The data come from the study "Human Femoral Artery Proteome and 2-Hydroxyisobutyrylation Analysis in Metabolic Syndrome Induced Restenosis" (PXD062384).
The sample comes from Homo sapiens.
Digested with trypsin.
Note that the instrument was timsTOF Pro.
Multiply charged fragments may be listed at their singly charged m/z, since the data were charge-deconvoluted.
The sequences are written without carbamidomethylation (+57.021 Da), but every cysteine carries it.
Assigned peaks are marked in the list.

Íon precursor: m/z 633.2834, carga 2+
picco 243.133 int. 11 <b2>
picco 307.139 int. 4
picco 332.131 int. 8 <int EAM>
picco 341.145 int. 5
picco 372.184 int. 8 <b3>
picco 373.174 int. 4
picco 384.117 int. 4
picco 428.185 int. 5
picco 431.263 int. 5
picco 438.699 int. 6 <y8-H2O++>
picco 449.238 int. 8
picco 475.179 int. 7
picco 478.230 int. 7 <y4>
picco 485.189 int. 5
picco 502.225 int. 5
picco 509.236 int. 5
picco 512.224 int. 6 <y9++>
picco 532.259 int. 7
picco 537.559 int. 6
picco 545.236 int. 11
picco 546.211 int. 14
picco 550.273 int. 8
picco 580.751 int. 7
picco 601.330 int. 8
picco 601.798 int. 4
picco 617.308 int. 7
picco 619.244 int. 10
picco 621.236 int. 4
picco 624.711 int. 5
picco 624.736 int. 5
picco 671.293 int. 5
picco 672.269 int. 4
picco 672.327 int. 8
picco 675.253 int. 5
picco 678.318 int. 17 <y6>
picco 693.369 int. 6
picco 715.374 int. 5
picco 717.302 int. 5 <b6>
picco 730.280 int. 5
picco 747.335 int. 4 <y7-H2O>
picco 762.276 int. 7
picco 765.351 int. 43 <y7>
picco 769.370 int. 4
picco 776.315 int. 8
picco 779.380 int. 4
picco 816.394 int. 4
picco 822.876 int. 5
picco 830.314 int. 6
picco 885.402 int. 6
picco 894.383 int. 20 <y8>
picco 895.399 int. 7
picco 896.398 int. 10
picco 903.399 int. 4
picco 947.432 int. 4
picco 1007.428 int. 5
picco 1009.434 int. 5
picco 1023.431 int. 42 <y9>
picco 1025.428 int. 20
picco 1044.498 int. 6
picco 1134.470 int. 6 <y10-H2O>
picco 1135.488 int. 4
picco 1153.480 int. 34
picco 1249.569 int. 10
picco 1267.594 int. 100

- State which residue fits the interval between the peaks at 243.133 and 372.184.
  The gap amounts to 129.051; the matching residue is glutamate (E) at residue mass 129.043.

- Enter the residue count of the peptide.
  Residue count: 11.

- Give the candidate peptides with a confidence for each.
  - IEEESEAMAEK - 0.99

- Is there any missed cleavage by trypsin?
  No missed cleavages.

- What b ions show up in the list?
  b2, b3 and b6.

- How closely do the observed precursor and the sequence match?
  Theory gives m/z 633.2819; the error is then +2.3 ppm.